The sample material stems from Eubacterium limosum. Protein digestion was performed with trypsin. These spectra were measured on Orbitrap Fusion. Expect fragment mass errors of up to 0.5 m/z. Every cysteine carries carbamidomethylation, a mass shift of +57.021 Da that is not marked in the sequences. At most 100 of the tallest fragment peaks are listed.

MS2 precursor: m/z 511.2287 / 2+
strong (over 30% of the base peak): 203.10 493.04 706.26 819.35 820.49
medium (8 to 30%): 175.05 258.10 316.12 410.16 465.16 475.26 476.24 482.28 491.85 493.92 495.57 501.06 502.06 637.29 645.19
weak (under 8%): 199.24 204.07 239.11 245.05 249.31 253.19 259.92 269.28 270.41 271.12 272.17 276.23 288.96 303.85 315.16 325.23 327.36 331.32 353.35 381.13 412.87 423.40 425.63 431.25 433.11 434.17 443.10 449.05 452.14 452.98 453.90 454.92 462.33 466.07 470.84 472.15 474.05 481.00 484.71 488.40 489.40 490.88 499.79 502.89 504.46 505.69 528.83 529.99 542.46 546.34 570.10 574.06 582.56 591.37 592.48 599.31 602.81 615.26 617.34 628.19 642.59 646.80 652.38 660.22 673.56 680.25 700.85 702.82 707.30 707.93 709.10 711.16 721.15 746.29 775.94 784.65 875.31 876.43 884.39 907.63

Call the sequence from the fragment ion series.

With a charge of 2+, the precursor at m/z 511.2287 amounts to 1020.443 Da as a neutral molecule.

From a start of water plus a proton (19.018), the y ions read from the C-terminal end:
y2 276.23: +257.21 = a gap, perhaps A + W, or C(+57.02) + P, or E + K/Q, or R + T
y4 476.24: +200.01 = a gap, perhaps A + E, or L/I + S, or T + V
y6 706.26: +230.02 = a gap, perhaps D + D, or E + T, or M + V
y7 819.35: +113.09 = L/I
Last y ion to MH+: 202.10 = a gap, perhaps A + M, or D + S, or T + T

For the b series, read from the N-terminus and start from a proton (1.007):
b2 203.10: +202.09 = a gap, perhaps A + M, or D + S, or T + T
b3 316.12: +113.02 = L/I
b4 431.25: +115.13 = D
b(n) 617.34: +186.09 = a gap, perhaps W, or A + D, or E + G, or S + V
b(n) 746.29: +128.95 = E
b(n) 875.31: +129.02 = E
From the final b ion to the full peptide (MH+, water subtracted): 128.13 = K/Q

Between the cleavages of b 431.25 and y 476.24, by the precursor mass: 114.97 = D
Between the cleavages of b 617.34 and y 476.24, by the precursor mass: 71.12 = A

The steps fix (202.09 Da)LDDAEE(K/Q), where a mass stands for residues that they leave open. L = Leu or Ile.

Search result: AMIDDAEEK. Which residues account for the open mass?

AM weighs 202.078, for the gap of 202.09.
Its calculated mass is 1020.443 Da, and the precursor gives 1020.443.

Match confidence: 0.99
Fragment annotation: 819.35: y7 | 706.26: y6 | 820.49: y7 13C | 203.10: b2 | 175.05: a2 | 502.06: p-H2O 2+ | 410.16: y7 2+ | 316.12: b3 | 258.10: y2-H2O | 476.24: y4 | 431.25: b4 | 746.29: b7 | 707.30: y6 13C | 599.31: b6-H2O | 875.31: b8 | 276.23: y2 | 876.43: b8 13C | 617.34: b6